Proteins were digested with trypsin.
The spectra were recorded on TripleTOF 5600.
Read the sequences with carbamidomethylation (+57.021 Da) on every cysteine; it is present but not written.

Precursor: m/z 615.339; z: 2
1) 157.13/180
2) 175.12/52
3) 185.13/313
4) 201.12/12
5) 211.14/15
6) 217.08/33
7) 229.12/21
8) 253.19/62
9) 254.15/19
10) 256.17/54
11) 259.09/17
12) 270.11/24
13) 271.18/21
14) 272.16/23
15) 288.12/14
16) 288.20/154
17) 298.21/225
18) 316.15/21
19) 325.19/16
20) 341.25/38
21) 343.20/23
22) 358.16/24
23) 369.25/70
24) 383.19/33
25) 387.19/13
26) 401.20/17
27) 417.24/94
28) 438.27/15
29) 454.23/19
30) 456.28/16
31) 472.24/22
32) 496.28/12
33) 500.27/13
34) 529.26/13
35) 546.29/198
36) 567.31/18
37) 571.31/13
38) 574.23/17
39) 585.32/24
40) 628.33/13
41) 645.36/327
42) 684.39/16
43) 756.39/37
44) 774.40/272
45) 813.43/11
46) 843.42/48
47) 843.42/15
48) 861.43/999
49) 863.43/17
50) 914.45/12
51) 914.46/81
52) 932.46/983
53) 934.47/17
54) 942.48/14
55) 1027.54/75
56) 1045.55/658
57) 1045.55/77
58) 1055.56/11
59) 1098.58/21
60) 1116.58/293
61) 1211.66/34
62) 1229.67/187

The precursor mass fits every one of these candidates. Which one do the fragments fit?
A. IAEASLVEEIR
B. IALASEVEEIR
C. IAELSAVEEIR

Choose B, IALASEVEEIR.

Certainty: firm
Fragment annotation:
861.43  y7
932.46  y8
645.36  y5
185.13  b2
1116.58  y10
774.40  y6
298.21  b3
546.29  y4
1229.67  p
157.13  a2
288.20  y2
417.24  y3
914.46  y8-H2O
1045.55  y9
1027.54  y9-H2O
369.25  b4
256.17  int(ALA)
175.12  y1
341.25  a4
756.39  y6-H2O
217.08  int(SE)
585.32  b6
358.16  int(EVE)
270.11  int(ASE-H2O)
272.16  int(LAS)
343.20  int(ALAS)
1098.58  y10-H2O
316.15  int(SEV)
229.12  int(EV)
271.18  y2-NH3
254.15  int(LAS-H2O)
567.31  b6-H2O
259.09  int(EE)
401.20  int(LASE)
456.28  b5
684.39  b7
843.42  y7-H2O
438.27  b5-H2O
288.12  int(ASE)
942.48  b9
387.19  int(ASEV)
628.33  y5-NH3
529.26  y4-NH3
201.12  int(EV-CO)
813.43  b8
1055.56  b10